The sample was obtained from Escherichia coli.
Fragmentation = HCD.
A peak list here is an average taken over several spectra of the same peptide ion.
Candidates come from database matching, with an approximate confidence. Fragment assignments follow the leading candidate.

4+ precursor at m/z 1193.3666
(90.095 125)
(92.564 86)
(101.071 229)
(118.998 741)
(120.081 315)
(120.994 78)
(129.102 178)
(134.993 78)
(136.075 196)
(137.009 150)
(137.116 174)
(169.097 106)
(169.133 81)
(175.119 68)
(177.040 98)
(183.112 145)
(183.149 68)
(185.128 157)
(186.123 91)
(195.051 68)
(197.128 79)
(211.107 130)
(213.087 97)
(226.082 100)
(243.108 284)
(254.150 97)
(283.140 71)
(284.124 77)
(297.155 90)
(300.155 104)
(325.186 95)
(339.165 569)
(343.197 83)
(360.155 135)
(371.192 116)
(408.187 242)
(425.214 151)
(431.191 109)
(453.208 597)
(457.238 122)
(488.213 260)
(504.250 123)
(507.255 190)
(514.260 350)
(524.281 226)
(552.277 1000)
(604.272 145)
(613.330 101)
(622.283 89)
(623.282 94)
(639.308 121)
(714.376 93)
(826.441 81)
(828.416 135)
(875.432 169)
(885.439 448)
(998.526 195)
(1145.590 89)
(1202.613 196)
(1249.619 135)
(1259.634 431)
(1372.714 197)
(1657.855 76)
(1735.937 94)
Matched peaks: 552.28 -> b(5)-NH3, 453.21 -> b(4)-NH3, 339.17 -> b(3)-NH3, 120.08 -> Imm-F, 243.11 -> int. QGG, 101.07 -> a(1), 136.08 -> Imm-Y, 875.43 -> y(10), 1249.62 -> y(14), 211.11 -> b(2)-NH3, 504.25 -> y(6), 639.31 -> b(6)-NH3, 325.19 -> int. PVQ, 175.12 -> y(1)
First choice: QVQNVSYGTIVN[+0.9840]VRPVQIQGGDDSN[+0.9840]VIGAIGGAVLGGFLGNTVGGGTGR (35%); else QVQN[+0.9840]VSYGTIVNVRPVQIQGGDDSN[+0.9840]VIGAIGGAVLGGFLGNTVGGGTGR (10%); else QVQN[+0.9840]VSYGTIVN[+0.9840]VRPVQIQGGDDSNVIGAIGGAVLGGFLGNTVGGGTGR (10%)
The peaks do not settle the modification site.